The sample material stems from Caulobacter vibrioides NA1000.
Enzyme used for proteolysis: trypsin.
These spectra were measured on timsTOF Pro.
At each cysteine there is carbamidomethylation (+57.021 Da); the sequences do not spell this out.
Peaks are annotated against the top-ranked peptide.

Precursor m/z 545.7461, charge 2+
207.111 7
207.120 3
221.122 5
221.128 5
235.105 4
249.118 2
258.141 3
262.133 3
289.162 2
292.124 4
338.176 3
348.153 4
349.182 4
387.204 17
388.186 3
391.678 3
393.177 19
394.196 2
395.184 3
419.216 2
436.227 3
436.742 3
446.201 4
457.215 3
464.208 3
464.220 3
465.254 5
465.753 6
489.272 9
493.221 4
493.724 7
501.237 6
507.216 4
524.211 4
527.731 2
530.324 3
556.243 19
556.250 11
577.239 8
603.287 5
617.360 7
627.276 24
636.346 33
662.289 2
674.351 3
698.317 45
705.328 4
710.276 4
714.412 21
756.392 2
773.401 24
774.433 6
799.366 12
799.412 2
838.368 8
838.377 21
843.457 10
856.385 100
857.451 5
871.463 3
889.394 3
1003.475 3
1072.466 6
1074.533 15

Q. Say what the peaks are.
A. 556.243 = y4 | 627.276 = y5 | 799.366 = y7 | 856.385 = y8 | 1003.475 = y9 | 235.105 = b2 | 292.124 = b3 | 393.177 = b4 | 464.208 = b5 | 698.317 = b7 | 391.678 = y7-NH3++ | 838.377 = y8-H2O | 493.221 = y9-H2O++ | 493.724 = y9-NH3++ | 446.201 = b5-H2O | 207.111 = a2

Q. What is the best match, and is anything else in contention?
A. SFGTAAYMDK [0.99]

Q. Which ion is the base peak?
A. mz=856.385; ion=y8; description=the last 8 residues (GTAAYMDK), charge 1+

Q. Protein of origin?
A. Ribosome-binding factor A (rbfA, B8GWZ3), residues 116 to 125.

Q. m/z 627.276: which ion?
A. The peak at m/z 627.276 is y5: the last 5 residues (AYMDK), charge 1+.

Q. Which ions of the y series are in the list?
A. y4, y5, y7, y8 and y9.